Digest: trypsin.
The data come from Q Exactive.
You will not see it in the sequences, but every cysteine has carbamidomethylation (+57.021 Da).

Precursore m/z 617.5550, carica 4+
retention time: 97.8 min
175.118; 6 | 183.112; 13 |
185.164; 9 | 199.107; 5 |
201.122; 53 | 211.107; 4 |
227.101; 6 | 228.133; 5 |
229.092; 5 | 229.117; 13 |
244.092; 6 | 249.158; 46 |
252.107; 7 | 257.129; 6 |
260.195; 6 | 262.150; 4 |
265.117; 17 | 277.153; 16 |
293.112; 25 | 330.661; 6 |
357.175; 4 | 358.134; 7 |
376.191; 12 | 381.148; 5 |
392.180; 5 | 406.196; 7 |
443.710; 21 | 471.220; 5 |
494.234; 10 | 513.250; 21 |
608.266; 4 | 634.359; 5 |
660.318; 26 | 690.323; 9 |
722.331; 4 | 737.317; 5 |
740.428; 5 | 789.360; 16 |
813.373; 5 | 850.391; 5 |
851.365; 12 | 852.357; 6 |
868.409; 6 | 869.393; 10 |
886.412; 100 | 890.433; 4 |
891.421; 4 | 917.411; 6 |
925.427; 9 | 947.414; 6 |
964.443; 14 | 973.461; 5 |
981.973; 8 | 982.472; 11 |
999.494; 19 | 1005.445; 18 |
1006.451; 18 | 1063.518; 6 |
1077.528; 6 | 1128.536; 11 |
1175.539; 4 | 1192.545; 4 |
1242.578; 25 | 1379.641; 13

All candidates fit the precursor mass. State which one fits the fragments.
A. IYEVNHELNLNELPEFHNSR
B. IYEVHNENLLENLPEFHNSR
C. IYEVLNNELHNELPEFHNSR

C. Match counts for b and y ions: 16 for A, 15 for B and 20 for C.

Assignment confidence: very high, 99%
Fragment annotation: 175.118 -> y1, 199.107 -> internal-PE-28, 201.122 -> internal-EV-28, 211.107 -> internal-EV-18, 227.101 -> internal-PE, 228.133 -> internal-LN, 229.092 -> internal-NN, 229.117 -> internal-EV, 244.092 -> internal-NE, 249.158 -> a2, 252.107 -> internal-HN, 257.129 -> y4^2, 262.150 -> y2, 265.117 -> internal-YE-28, 277.153 -> b2, 293.112 -> internal-YE, 330.661 -> y5^2, 357.175 -> internal-NEL, 358.134 -> internal-NNE, 376.191 -> y3, 381.148 -> internal-HNE, 392.180 -> internal-YEV, 406.196 -> b3, 443.710 -> y7^2, 471.220 -> internal-LNNE, 494.234 -> internal-NELH, 513.250 -> y4, 660.318 -> y5, 690.323 -> y11^2, 789.360 -> y6, 868.409 -> y14^2, 869.393 -> y7-17, 886.412 -> y7, 925.427 -> y15^2, 973.461 -> y16-17^2, 981.973 -> y16^2, 982.472 -> y8-17, 999.494 -> y8, 1128.536 -> y9, 1242.578 -> y10, 1379.641 -> y11